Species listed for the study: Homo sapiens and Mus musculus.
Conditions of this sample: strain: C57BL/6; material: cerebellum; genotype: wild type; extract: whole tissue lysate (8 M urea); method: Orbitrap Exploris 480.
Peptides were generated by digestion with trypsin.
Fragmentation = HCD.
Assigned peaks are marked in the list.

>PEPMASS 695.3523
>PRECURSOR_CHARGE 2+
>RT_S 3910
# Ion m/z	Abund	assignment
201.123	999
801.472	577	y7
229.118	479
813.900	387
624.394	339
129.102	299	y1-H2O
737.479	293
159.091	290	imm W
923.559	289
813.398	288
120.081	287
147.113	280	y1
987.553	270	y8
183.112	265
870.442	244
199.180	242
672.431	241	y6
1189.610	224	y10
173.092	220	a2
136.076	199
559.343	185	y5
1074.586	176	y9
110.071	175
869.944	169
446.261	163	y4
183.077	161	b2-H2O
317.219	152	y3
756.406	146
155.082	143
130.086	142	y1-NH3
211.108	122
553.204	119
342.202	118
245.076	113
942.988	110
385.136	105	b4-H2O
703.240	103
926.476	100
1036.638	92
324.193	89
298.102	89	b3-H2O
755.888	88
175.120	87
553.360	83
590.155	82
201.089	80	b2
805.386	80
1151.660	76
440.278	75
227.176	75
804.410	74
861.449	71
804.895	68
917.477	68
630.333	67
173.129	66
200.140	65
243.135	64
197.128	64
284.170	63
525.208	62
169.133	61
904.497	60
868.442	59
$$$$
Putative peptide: EADSWEIIEGLK, probability 0.90
Mods: none; Chemical formula: C62H96N14O22; Monoisotopic mass: 1388.6824 Da; Matched intensity: 33%; Residues whose order the peaks leave open: E1-A2, G10-L11
Probable second peptide in the scan: EVLLDEDDDLWIALRHK (3+, m/z 694.03): b2 at 229.118, y2 at 284.170, b3 at 342.202, y4 at 553.360, y5 at 624.394, y6 at 737.479, y7 at 923.559, y8 at 1036.638